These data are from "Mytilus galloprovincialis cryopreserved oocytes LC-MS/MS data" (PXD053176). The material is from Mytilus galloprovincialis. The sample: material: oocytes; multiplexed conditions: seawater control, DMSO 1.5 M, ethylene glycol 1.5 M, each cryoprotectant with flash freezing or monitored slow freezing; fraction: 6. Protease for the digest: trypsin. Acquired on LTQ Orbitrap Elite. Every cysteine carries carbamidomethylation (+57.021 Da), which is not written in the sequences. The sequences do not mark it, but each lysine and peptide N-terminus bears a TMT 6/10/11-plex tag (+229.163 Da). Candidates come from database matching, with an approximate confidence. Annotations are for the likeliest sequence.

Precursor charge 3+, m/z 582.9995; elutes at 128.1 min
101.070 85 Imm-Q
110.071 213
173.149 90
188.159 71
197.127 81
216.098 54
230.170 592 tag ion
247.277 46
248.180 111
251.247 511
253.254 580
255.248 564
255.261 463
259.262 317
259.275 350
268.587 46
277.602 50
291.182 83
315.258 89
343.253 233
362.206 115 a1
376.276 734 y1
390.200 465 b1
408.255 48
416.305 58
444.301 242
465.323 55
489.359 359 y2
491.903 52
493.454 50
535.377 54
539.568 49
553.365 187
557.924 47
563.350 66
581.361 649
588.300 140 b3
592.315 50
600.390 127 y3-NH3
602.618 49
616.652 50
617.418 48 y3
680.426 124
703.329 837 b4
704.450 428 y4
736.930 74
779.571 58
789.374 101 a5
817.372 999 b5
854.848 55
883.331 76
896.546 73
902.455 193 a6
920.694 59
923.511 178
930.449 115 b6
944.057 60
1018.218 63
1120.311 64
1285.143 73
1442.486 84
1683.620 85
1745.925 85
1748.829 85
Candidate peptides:
  CPTDNILSQIK (99%)
Modified residues: only the fixed ones | Chemical formula: C70[13C]8H133N17[15N]2O23S | Calculated monoisotopic mass: 1745.9752 Da | Backbone bonds with an ion: 9 of 10 | Protein's organism: Mytilus galloprovincialis | Precursor neutral mass: 1745.977 Da | Order taken from the database: P2-T3